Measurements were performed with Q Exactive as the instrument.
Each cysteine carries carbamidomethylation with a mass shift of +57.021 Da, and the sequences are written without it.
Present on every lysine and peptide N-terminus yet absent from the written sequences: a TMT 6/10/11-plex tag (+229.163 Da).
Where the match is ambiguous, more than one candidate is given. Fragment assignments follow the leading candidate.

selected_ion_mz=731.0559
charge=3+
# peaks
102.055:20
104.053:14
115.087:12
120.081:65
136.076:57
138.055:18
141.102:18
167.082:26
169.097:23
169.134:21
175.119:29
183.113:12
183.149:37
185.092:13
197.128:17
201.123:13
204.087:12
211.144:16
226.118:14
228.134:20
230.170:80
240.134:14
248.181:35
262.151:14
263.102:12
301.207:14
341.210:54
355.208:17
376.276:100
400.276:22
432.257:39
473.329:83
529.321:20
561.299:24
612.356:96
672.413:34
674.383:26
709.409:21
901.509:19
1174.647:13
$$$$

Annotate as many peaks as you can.
102.055: imm. E, 175.119: y1, 230.170: whole tag, 262.151: y2, 301.207: b1, 400.276: b2, 432.257: y4, 529.321: b3, 561.299: y5, 612.356: b4-H3PO4, 674.383: y6, 709.409: b5-H3PO4, 901.509: y8, 1174.647: y11

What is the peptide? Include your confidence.
AVET(ph)PPLSSVNLLEGLSR [99%]